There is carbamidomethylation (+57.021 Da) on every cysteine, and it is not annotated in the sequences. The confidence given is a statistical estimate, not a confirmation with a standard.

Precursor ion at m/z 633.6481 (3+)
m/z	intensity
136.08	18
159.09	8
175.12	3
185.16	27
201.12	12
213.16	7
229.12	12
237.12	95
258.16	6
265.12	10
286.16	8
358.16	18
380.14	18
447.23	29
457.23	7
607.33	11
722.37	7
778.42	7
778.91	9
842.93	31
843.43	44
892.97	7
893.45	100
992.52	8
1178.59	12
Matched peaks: 175.12 (y1) | 893.45 (y7) | 447.23 (y7++) | 992.52 (y8) | 1178.59 (y9) | 265.12 (b2) | 380.14 (b3) | 237.12 (a2) | 201.12 (int. DL-CO) | 229.12 (int. DL) | 258.16 (int. VW-CO) | 286.16 (int. VW) | 358.16 (int. DLE) | 457.23 (int. DLEV) | 136.08 (imm. Y) | 159.09 (imm. W)
Sequences that fit:
1) TYDLEVWVPSQDKYR 90%
Error: +0.8 ppm; Intensity explained: 71%; Bonds covered: 6 of 14; Source protein: Serine--tRNA ligase (serS, Q88FT2); Location: 336-350; Protein's organism: Pseudomonas putida

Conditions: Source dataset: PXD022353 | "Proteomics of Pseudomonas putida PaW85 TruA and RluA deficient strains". The sample material stems from Pseudomonas putida KT2440. Sample details: strain: PaW85 (KT2440 isogenic); material: whole cells; genotype: truA deletion; medium: M9 glucose + casamino acids; time: mid-log phase. Protease used: trypsin. Acquisition instrument: LTQ Orbitrap XL.